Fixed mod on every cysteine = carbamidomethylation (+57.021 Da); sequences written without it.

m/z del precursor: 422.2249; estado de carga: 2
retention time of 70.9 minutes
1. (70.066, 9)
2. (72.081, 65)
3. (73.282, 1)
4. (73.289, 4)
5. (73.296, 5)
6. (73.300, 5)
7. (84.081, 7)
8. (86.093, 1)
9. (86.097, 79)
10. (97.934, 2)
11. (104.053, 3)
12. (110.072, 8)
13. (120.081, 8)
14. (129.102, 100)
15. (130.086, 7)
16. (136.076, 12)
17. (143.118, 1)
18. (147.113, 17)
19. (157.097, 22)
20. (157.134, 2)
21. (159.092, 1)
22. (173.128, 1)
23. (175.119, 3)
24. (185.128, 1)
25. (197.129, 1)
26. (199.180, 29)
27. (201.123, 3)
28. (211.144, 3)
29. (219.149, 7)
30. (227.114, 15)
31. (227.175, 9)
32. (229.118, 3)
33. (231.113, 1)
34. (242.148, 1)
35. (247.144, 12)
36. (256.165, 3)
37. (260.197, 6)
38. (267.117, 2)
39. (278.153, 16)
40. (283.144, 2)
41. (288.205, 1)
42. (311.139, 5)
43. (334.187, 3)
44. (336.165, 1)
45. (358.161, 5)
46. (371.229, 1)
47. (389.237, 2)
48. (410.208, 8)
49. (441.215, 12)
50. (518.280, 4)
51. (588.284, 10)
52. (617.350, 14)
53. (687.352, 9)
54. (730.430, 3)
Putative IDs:
1. GVVFYMK, 0.99
PTMs: none; Monoisotopic mass: 842.4360 Da; Mass error: -0.9 ppm; Bond coverage: 5 of 6; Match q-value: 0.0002; Stretches of unproven order: G1-V2
Identified fragments: 72.081 -> immonium V, 84.081 -> immonium K-NH3, 104.053 -> immonium M, 120.081 -> immonium F, 129.102 -> a2, 130.086 -> y1-NH3, 136.076 -> immonium Y, 147.113 -> y1, 157.097 -> b2, 219.149 -> internal-VF-CO, 247.144 -> internal-VF, 256.165 -> b3, 278.153 -> y2, 283.144 -> internal-FY-CO, 311.139 -> internal-FY, 410.208 -> internal-VFY, 441.215 -> y3, 588.284 -> y4, 687.352 -> y5

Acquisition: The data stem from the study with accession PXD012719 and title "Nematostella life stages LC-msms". The sample under study is from Nematostella vectensis. The proteins were cleaved with trypsin. Instrument = Q Exactive; fragmentation = HCD.